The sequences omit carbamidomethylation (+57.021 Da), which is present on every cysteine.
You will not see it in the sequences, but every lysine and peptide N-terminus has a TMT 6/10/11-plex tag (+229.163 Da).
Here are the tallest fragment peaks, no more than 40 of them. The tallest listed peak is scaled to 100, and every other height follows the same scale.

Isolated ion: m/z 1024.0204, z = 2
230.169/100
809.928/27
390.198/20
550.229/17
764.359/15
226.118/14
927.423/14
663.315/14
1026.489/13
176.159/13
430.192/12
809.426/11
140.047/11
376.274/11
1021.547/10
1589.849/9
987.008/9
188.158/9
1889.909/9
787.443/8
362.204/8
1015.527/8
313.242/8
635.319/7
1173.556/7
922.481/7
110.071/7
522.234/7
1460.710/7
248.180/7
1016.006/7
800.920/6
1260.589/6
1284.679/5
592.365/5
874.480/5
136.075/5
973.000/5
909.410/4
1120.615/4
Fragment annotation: Imm-Y 136.08; internal PQ 226.12; whole tag 230.17; a1 362.20; b1 390.20; y4 430.19; a2 522.23; b2 550.23; internal FSK 592.37; a3 635.32; b3 663.32; b4 764.36; y5 787.44; b9-17(2+) 800.92; b9(2+) 809.43; y6 874.48; b5-18 909.41; b5 927.42; y7 1021.55; b6 1026.49; y8 1120.62; b7 1173.56; b8 1260.59
Best match: CCLTYVFSKPQEG
How sure: very strong, 99%
Also possible: n/a
PTMs: only the fixed ones | Theoretical neutral mass: 2046.0320 Da | Intensity explained: 67% | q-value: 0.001 | Organism: Nematostella vectensis | Order taken from the database: P10-G13

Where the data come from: The origin of the sample is Nematostella vectensis. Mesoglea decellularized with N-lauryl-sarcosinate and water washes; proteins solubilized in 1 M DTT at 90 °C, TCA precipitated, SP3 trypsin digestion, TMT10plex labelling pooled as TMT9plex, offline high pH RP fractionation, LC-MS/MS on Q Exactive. The sample: material: decellularized mesoglea (extracellular matrix). For digestion, trypsin was used. MS instrument: Q Exactive.